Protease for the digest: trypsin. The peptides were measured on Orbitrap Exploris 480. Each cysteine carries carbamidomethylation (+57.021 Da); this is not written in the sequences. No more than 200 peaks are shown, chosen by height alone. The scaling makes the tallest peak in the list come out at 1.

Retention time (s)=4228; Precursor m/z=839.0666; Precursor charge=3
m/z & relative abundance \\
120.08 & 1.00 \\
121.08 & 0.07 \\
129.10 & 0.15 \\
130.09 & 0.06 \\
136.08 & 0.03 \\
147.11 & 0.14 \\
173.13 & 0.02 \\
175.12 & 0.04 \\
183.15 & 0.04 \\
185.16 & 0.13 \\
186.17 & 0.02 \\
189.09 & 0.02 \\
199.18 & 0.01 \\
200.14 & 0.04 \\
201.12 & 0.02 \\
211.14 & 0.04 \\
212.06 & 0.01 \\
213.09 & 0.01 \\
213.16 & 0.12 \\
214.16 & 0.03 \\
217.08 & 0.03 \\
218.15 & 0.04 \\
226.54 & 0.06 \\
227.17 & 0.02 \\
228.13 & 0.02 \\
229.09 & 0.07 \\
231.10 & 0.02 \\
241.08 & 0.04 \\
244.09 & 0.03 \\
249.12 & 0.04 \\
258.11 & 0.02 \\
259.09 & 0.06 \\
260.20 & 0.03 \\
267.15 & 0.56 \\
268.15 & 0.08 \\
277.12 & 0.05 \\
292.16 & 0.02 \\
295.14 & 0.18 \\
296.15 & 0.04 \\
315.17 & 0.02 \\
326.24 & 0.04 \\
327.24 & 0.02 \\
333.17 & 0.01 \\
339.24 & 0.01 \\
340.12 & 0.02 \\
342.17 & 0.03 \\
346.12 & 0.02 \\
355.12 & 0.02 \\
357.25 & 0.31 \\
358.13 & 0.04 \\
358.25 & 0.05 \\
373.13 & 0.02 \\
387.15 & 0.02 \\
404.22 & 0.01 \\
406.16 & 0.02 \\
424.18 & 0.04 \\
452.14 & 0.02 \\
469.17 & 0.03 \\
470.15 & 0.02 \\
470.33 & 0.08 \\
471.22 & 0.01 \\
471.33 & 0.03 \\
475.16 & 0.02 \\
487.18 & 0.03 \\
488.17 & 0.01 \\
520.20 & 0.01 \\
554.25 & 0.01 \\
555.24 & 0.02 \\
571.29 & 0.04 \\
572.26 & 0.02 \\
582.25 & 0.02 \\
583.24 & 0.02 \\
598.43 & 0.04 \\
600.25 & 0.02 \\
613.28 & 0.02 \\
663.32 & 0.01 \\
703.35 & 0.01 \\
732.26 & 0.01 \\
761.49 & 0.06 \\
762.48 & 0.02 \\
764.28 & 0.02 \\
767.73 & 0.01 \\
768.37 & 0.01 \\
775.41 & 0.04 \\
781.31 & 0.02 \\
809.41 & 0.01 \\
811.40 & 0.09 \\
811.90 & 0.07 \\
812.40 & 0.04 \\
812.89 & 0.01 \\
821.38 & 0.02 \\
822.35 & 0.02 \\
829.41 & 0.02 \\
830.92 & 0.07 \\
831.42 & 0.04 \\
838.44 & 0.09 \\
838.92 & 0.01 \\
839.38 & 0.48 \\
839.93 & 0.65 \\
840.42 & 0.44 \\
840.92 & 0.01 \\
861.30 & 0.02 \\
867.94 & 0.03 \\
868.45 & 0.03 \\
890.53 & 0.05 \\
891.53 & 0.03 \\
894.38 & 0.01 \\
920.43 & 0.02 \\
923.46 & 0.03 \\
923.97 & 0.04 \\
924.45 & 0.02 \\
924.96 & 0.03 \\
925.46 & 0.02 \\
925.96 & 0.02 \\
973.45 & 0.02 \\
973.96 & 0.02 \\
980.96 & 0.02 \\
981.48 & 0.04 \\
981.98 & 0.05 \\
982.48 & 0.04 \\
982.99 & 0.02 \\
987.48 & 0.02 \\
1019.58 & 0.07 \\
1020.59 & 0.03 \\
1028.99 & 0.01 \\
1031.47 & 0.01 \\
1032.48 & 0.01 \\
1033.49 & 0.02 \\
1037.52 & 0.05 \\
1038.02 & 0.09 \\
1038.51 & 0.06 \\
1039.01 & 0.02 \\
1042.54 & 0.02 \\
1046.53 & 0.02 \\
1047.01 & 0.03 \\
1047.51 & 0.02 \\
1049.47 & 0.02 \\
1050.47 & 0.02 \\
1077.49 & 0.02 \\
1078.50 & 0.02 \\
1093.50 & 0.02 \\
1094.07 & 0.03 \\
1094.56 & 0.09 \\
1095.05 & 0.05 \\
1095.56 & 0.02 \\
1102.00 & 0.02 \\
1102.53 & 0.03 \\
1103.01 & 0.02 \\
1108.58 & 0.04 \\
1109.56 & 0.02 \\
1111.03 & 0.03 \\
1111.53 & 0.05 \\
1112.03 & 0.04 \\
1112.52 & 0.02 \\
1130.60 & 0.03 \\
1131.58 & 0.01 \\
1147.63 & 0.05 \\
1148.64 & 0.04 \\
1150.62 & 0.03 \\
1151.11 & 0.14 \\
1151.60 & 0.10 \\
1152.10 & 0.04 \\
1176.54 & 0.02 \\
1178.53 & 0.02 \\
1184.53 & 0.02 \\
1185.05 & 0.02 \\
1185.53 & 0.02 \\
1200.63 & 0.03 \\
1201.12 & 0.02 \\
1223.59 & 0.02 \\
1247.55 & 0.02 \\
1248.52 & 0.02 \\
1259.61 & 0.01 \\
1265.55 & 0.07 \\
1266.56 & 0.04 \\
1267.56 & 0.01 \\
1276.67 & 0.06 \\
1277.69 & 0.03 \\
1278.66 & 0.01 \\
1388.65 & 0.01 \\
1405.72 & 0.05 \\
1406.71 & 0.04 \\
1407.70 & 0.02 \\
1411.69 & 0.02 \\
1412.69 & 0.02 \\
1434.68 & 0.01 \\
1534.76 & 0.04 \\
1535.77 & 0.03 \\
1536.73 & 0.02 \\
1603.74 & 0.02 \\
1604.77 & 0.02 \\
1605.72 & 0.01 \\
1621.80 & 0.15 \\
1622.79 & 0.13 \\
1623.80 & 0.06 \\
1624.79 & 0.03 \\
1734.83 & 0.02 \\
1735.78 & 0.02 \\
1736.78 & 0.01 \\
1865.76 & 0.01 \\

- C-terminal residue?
  K, that is, lysine.

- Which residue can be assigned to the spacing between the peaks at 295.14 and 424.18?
  gap=129.04; residue=glutamate (E); residue mass=129.04

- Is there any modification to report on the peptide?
  No.

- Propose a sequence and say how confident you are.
  FFEENNISEEEQEEYKLPLK (almost certain)

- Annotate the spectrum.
  147.11 = y1 | 260.20 = y2 | 357.25 = y3 | 470.33 = y4 | 598.43 = y5 | 761.49 = y6 | 890.53 = y7 | 1019.58 = y8 | 1147.63 = y9 | 1276.67 = y10 | 1405.72 = y11 | 1534.76 = y12 | 1621.80 = y13 | 811.40 = y13²⁺ | 867.94 = y14²⁺ | 1111.03 = y18²⁺ | 295.14 = b2 | 424.18 = b3 | 781.31 = b6 | 1185.05 = b19²⁺ | 129.10 = y1-H2O | 130.09 = y1-NH3 | 339.24 = y3-H2O | 1130.60 = y9-NH3 | 1604.77 = y13-NH3 | 764.28 = b6-NH3 | 1176.54 = b19-NH3²⁺ | 267.15 = a2 | 173.13 = internal-IS-CO | 183.15 = internal-LP-CO | 189.09 = internal-SE-CO | 200.14 = internal-NI-CO | 201.12 = internal-IS | 211.14 = internal-LP | 217.08 = internal-SE | 228.13 = internal-NI | 229.09 = internal-NN | 231.10 = internal-EE-CO | 241.08 = internal-EE-H2O | 244.09 = internal-EN | 249.12 = internal-FE-CO | 258.11 = internal-EQ | 259.09 = internal-EE | 277.12 = internal-FE | 292.16 = internal-YK | 315.17 = internal-NIS | 342.17 = internal-NNI | 346.12 = internal-SEE | 358.13 = internal-ENN | 373.13 = internal-EEN | 406.16 = internal-FEE | 471.22 = internal-ENNI | 475.16 = internal-SEEE | 487.18 = internal-EENN | 120.08 = immonium F | 136.08 = immonium Y | 121.08 = immonium F 13C | 268.15 = a2 13C | 296.15 = b2 13C | 358.25 = y3 13C | 471.33 = y4 13C | 811.90 = y13²⁺ 13C | 812.40 = y13²⁺ 13C2 | 868.45 = y14²⁺ 13C | 891.53 = y7 13C | 1020.59 = y8 13C | 1111.53 = y18²⁺ 13C | 1112.03 = y18²⁺ 13C2 | 1148.64 = y9 13C | 1406.71 = y11 13C | 1535.77 = y12 13C | 1622.79 = y13 13C | 1623.80 = y13 13C2 | 1624.79 = y13 13C3

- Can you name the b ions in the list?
  b2, b3, b6 and b19.